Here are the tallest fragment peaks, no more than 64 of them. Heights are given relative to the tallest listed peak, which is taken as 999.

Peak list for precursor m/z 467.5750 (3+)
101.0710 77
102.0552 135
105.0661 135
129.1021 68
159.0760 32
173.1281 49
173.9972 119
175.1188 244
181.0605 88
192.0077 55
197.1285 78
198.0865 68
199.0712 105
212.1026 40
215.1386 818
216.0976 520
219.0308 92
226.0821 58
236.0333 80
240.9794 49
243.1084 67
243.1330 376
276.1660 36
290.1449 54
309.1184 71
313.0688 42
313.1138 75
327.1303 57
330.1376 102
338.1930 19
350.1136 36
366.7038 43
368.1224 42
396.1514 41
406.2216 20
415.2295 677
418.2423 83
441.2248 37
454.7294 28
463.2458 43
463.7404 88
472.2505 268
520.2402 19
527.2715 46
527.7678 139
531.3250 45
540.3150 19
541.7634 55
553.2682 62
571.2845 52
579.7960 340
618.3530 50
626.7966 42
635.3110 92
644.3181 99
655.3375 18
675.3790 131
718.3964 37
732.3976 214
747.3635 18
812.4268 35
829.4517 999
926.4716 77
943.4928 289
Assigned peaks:
* 175.1188 = y1+ +R
* 290.1449 = y2+ +D
* 418.2423 = y3+ +K
* 531.3250 = y4+ +I
* 618.3530 = y5+ +S
* 675.3790 = y6+ +G
* 338.1930 = y6++
* 732.3976 = y7+ +G
* 366.7038 = y7++
* 829.4517 = y8+ +P
* 415.2295 = y8++
* 943.4928 = y9+ +N
* 472.2505 = y9++
* 579.7960 = y11++ +SQ
* 644.3181 = y12++ +E
* 243.1330 = b2+ +LE
* 812.4268 = y8-NH3+
* 406.2216 = y8-H2O++
* 926.4716 = y9-NH3+
* 463.2458 = y9-H2O++
* 463.7404 = y9-NH3++
* 527.2715 = y10-H2O++
* 527.7678 = y10-NH3++
* 571.2845 = y11-NH3++
* 635.3110 = y12-H2O++
* 215.1386 = a2+
* 198.0865 = internal SQ-H2O
* 212.1026 = internal NP
* 216.0976 = internal SQ
* 243.1084 = internal QN
* 330.1376 = internal SQN
* 540.3150 = internal PGGSIK
* 101.0710 = immonium Q
* 102.0552 = immonium E
Leading candidate: LESQNPGGSIKDR (almost certain, 99%)
Modifications: none
Formula: C57H97N19O22
Theoretical neutral mass: 1399.7056 Da
Backbone bonds with an ion: 11 of 12
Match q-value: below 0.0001
Observed mass: 1399.703 Da
Residues the ladder does not order: S3-Q4

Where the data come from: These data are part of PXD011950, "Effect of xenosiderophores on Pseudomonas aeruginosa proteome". Sample species: Pseudomonas aeruginosa PAO1. Recorded for this sample: strain: PAO1; material: cell lysate; medium: iron-starvation medium. Peptides were generated by digestion with trypsin. The instrument in this experiment was Q Exactive.